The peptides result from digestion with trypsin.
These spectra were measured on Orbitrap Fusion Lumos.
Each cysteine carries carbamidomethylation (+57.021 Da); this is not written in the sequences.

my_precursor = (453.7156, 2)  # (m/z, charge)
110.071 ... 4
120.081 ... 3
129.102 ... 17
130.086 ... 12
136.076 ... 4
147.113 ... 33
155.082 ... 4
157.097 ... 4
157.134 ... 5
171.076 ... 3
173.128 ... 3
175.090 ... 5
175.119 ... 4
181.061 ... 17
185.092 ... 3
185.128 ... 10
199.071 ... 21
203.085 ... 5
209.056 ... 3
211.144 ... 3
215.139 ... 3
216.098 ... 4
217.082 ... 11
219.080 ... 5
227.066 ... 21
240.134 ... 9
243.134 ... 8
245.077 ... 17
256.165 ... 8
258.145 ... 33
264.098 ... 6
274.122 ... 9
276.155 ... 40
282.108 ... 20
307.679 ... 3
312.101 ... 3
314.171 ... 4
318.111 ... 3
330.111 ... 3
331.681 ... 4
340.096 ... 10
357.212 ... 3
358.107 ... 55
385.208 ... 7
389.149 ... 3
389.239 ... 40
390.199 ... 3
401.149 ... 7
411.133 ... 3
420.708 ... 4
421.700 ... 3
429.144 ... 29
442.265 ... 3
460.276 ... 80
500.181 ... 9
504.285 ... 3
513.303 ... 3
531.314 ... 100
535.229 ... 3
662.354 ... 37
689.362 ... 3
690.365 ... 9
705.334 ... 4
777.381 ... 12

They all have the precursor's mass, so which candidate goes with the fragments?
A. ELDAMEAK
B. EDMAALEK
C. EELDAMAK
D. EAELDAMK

Option B, EDMAALEK. The matched b and y ions number 3 for A, 9 for B, 2 for C and 2 for D.

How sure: confident, 99%
Fragment assignments: 531.314 = y5, 460.276 = y4, 358.107 = b3-H2O, 389.239 = y3, 276.155 = y2, 662.354 = y6, 147.113 = y1, 258.145 = y2-H2O, 429.144 = b4-H2O, 227.066 = b2-H2O, 129.102 = y1-H2O, 245.077 = b2, 777.381 = y7, 130.086 = y1-NH3, 217.082 = a2, 185.128 = int. AL, 274.122 = int. MAA, 500.181 = b5-H2O, 256.165 = int. AAL, 243.134 = int. LE, 385.208 = int. AALE, 203.085 = int. MA, 157.134 = int. AL-CO, 175.090 = int. MA-CO, 314.171 = int. ALE, 331.681 = y6(2+), 389.149 = int. DMAA, 215.139 = int. LE-CO, 318.111 = int. DMA, 513.303 = y5-H2O, 442.265 = y4-H2O